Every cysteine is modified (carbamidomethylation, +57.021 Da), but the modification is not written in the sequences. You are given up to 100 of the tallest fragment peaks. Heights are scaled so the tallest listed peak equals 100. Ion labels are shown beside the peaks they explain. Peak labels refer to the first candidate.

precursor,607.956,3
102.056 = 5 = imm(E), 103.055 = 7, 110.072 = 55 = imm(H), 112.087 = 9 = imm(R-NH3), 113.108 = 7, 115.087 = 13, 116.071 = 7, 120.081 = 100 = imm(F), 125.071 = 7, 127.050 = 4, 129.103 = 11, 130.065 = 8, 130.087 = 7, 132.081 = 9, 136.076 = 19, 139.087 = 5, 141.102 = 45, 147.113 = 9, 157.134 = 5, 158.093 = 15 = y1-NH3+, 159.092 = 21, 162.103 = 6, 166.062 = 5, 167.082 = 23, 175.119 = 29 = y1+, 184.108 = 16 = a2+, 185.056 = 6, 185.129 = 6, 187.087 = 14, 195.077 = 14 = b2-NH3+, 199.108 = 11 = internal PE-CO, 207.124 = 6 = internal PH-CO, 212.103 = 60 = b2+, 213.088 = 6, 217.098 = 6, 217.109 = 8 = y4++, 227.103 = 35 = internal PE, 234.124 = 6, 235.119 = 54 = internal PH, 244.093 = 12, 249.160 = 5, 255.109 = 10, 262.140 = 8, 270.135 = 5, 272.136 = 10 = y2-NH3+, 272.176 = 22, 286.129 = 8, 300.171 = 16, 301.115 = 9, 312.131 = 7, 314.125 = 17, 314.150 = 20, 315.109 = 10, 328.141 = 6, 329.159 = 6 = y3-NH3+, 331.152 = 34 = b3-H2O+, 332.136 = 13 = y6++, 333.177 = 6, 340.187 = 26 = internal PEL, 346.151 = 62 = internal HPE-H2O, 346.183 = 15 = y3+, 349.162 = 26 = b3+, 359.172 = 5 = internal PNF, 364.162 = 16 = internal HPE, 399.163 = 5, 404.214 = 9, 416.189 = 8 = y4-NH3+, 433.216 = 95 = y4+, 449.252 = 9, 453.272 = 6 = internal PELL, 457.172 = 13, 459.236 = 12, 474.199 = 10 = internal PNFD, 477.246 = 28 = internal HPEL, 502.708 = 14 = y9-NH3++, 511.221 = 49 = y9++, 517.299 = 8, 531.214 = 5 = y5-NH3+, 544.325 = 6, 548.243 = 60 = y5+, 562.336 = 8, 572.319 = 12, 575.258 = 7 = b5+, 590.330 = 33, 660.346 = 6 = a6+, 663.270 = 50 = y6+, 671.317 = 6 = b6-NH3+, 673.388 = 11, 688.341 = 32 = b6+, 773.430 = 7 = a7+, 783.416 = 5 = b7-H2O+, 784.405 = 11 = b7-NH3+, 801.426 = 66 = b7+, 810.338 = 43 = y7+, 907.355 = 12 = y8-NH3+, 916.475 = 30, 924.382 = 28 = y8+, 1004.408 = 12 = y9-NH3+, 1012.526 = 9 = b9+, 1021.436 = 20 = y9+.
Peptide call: NPHPELLPNFDDSGNR [firm]
Formula: C78H116N24O27
Cleavages seen: 12 of 15
Observed mass: 1820.846 Da
Order taken from the database: N1-P2, P4-E5, G14-N15

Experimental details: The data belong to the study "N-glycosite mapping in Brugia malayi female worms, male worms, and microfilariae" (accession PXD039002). This sample is of Brugia malayi origin. Peptides were generated by digestion with trypsin. Instrument: Q Exactive (fragmentation by HCD).